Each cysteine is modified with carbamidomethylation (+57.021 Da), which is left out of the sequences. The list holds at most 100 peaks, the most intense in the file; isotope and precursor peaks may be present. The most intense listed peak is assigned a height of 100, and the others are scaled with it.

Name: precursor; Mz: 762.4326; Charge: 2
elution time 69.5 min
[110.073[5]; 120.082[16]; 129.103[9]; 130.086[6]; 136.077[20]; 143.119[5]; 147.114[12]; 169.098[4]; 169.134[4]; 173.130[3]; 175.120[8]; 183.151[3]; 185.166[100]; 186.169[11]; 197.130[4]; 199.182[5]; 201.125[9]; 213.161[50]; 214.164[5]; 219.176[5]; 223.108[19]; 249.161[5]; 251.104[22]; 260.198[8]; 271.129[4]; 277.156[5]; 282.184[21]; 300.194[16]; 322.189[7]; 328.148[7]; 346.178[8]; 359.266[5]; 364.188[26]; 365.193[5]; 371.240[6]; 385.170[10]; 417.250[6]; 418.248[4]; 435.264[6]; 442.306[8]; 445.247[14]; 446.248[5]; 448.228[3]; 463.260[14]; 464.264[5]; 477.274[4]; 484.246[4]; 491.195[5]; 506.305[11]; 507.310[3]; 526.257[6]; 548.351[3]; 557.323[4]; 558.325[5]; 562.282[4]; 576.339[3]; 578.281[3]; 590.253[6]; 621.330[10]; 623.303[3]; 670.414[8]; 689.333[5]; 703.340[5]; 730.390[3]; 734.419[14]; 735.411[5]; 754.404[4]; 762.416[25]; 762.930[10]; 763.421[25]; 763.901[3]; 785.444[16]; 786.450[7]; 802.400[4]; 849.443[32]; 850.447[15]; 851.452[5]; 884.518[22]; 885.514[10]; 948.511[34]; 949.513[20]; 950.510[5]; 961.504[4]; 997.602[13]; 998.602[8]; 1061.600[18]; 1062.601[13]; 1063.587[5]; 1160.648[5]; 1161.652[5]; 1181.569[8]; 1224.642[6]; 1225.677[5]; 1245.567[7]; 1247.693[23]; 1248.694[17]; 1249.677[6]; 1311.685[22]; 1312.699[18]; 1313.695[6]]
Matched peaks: a2 (185.166), b2 (213.161), y8 (948.511), y7 (849.443), int ISY (364.188), y11-CH4SO (1247.693), y8-CH4SO (884.518), int SY (251.104), y11 (1311.685), b3-H2O (282.184), y8 isotope (949.513), immonium Y (136.077), int SY-CO (223.108), y9 (1061.600), y11 isotope (1312.699), y11-CH4SO isotope (1248.694), b3 (300.194), y7-CH4SO (785.444), y7 isotope (850.447), b4 (463.260), b4-H2O (445.247), y6 (734.419), y9-CH4SO (997.602), y9 isotope (1062.601), y1 (147.114), a2 isotope (186.169), y4 (506.305), y8-CH4SO isotope (885.514), y5 (621.330), y1-H2O (129.103), int IS (201.125), int ISY-H2O (346.178), y6-CH4SO (670.414), y9-CH4SO isotope (998.602), y4-CH4SO (442.306), y2 (260.198), y7-CH4SO isotope (786.450), y1-NH3 (130.086), a4 (435.264), y11 2nd isotope (1313.695), y10 (1224.642), b4-H2O isotope (446.248), b2 isotope (214.164), y8 2nd isotope (950.510), y7 2nd isotope (851.452), int ISY isotope (365.193), int YL (277.156), y3 (359.266), b5-H2O (558.325), int YL-CO (249.161), b4 isotope (464.264), int ISYL (477.274), y4 isotope (507.310), b5 (576.339), int IS-CO (173.130)
Proposed sequence: VISYLVDLDM[+15.9949]VLK
Certainty: 99%
Alternative assignments: n/a
Formula: C70H118N14O21S; Calculated monoisotopic mass: 1522.8317 Da; Precursor error: +12.4 ppm; Matched intensity: 74%; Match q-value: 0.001; Source protein: Aldehyde dehydrogenase, mitochondrial (ALDH2, P05091); Residues: 132-144; Protein's organism: Homo sapiens; Measured neutral mass: 1522.851 Da; Cleavage: one end was not made by the enzyme; Order not shown by the fragments: V1-I2

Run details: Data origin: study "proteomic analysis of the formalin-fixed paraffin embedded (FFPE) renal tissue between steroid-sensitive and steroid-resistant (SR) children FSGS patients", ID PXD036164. The material is from Homo sapiens. The sample: material: kidney biopsy, formalin-fixed paraffin-embedded; clinical group: focal segmental glomerulosclerosis (children). Enzyme used for proteolysis: trypsin. Recorded with HCD fragmentation (instrument: Q Exactive HF).